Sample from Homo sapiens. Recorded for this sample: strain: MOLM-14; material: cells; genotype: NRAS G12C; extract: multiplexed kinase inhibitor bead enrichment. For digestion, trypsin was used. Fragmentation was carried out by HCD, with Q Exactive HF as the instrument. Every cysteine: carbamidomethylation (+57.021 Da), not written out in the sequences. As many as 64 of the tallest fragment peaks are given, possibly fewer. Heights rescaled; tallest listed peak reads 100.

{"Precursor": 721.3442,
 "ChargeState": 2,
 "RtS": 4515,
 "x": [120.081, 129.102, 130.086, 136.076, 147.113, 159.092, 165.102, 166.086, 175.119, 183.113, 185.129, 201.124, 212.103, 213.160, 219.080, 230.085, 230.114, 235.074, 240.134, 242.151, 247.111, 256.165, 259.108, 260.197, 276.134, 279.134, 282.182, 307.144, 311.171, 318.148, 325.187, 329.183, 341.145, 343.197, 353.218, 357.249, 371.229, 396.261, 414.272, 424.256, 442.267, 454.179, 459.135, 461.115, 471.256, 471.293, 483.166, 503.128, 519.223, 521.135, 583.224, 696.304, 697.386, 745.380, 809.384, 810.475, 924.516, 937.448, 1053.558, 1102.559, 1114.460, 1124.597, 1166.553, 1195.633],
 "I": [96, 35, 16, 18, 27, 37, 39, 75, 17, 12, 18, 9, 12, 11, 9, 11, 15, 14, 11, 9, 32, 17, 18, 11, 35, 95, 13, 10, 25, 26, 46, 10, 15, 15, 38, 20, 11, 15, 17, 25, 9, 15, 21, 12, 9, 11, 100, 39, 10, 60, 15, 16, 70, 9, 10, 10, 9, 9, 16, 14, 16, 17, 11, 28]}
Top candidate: FQTQQLLEM[+15.9949]CK
Estimated confidence: confident
Mods: oxidation on M9
Precursor error: -0.2 ppm
Explained intensity: 22%
Bonds covered: 8 of 10
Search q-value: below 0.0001
Observed mass: 1440.674 Da
Residues the ladder does not order: F1-Q2, T3-Q4
Annotated peaks:
| m/z | ion |
|---|---|
| 120.08 | Imm-F |
| 129.10 | y1-H2O+ |
| 130.09 | y1-NH3+ |
| 147.11 | y1+ |
| 259.11 | b2-NH3+ |
| 276.13 | b2+ |
| 307.14 | y2+ |
| 454.18 | y3+ |
| 519.22 | y4-CH4SO+ |
| 583.22 | y4+ |
| 696.30 | y5+ |
| 809.38 | y6+ |
| 937.45 | y7+ |
| 1102.56 | y9-CH4SO+ |
| 1166.55 | y9+ |
Probable second peptide in the scan: VM[+15.9949]AAENIPENPLK [z=2] - b2+ 247.11, y2+ 260.20, b3+ 318.15, y3+ 357.25, y4+ 471.29, y6+ 697.39, y7+ 810.48, y8+ 924.52, y9+ 1053.56, y10+ 1124.60, y11+ 1195.63